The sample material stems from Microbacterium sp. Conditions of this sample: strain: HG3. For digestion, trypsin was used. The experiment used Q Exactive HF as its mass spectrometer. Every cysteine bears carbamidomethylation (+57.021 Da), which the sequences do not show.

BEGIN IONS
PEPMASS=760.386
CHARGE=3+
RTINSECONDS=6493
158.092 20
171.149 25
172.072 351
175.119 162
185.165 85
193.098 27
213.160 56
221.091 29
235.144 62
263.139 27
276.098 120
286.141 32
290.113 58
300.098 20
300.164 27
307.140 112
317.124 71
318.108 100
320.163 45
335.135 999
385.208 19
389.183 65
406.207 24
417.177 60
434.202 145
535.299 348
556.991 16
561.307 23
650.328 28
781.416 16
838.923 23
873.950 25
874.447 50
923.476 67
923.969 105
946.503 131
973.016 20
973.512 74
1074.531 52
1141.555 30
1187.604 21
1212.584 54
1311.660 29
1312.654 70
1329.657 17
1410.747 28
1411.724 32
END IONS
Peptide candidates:
- NGYVVADVDAALGRVEDAFAAR	good
Monoisotopic mass: 2278.1342 Da
Cleavages seen: 7 of 21
Stretches of unproven order: N1-G2, A6-E16, A18-A21
Ions assigned: 175.119 y1, 535.299 y5, 650.328 y6, 873.950 y17(2+), 923.476 y18(2+), 973.016 y19(2+), 172.072 b2, 335.135 b3, 434.202 b4, 158.092 y1-17, 300.164 y3-17, 1074.531 y10-17, 317.124 b3-18, 318.108 b3-17, 417.177 b4-17, 307.140 a3, 406.207 a4, 193.098 int GY-28, 221.091 int GY, 235.144 int YV-28, 263.139 int YV, 286.141 int VAD, 320.163 int GYV, 385.208 int VVAD, 874.447 y17(2+) M+1, 923.969 y18(2+) M+1